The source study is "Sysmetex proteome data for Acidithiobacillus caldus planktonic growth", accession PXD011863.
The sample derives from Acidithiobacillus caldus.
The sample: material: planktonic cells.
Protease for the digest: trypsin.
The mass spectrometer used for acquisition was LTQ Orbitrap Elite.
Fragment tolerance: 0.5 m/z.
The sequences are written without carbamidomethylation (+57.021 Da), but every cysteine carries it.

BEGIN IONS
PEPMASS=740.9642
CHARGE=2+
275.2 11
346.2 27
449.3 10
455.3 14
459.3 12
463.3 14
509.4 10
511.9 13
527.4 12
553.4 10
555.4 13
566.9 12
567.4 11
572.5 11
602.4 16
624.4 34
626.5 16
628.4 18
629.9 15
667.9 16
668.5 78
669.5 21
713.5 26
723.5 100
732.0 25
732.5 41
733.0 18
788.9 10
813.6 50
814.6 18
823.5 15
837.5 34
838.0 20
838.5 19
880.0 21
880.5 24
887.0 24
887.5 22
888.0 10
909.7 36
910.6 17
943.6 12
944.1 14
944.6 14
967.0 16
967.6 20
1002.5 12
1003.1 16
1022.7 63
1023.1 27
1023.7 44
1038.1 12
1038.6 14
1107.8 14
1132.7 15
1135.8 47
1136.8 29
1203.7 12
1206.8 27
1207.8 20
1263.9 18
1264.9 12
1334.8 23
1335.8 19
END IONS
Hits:
1) RLLGLDLGALIAGAK, 99%
Formula: C67H121N19O18
Calculated monoisotopic mass: 1479.9137 Da
Bonds covered: 8 of 14
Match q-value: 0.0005
Precursor neutral mass: 1479.914 Da
Order not shown by the fragments: R1-L5, L7-A9
Peak annotations:
275.2,y3
346.2,y4
459.3,y5
553.4,b5
555.4,y6-NH3
572.5,y6
626.5,y7-NH3
668.5,b6
669.5,b6 isotope
732.0,parent-H2O++
813.6,y9
814.6,y9 isotope
909.7,b9
1022.7,b10
1107.8,a11
1135.8,b11
1136.8,b11 isotope
1206.8,b12
1207.8,b12 isotope
1263.9,b13
1264.9,b13 isotope
1334.8,b14
1335.8,b14 isotope